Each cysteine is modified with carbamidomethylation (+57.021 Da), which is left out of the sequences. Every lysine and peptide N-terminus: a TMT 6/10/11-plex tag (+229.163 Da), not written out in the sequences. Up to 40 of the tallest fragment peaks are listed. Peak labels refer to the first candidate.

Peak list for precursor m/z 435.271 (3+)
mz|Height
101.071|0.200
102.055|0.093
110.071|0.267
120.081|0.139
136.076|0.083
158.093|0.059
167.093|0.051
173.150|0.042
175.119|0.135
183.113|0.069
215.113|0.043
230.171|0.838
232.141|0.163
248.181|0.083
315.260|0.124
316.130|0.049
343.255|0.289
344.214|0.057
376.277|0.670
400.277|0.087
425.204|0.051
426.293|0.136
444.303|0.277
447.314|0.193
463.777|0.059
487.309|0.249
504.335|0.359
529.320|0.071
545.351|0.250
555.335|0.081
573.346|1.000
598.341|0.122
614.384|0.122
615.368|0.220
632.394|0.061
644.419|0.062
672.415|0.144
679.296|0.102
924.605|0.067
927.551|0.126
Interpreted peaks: 101.071 is immonium Q; 102.055 is immonium E; 230.171 is cleaved tag; 315.260 is a1+; 343.255 is b1+; 376.277 is y1+; 426.293 is b2-H2O+; 444.303 is b2+; 487.309 is y2-NH3+; 504.335 is y2+; 545.351 is a3+; 555.335 is b3-H2O+; 573.346 is b3+; 614.384 is y3-H2O+; 615.368 is y3-NH3+; 632.394 is y3+; 644.419 is a4+; 672.415 is b4+
Interpretation: ITEVQQK
P(correct): 99%
Modified residues: only the fixed ones
Formula: C52[13C]8H104N12[15N]2O17
Matched intensity: 71%
Cleavages seen: 6 of 6
Protein: Exosome complex component RRP4 (EXOSC2, Q13868)
Location: 88-94
Protein's organism: Homo sapiens

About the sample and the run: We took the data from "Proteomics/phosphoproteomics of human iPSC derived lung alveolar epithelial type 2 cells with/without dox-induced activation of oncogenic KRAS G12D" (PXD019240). The origin of the sample is Homo sapiens. Experimental condition: strain: iPSC line with NKX2-1 GFP and SFTPC tdTomato reporters; material: iPSC-derived alveolar epithelial type 2 cells; genotype: doxycycline-inducible KRAS G12D in AAVS1; extract: whole proteome; tmt mix: doxycycline vs vehicle. The proteins underwent trypsin digestion. MS/MS acquired on Q Exactive HF-X. Processing: isotope clusters collapsed and converted to charge 1; other peaks left as measured.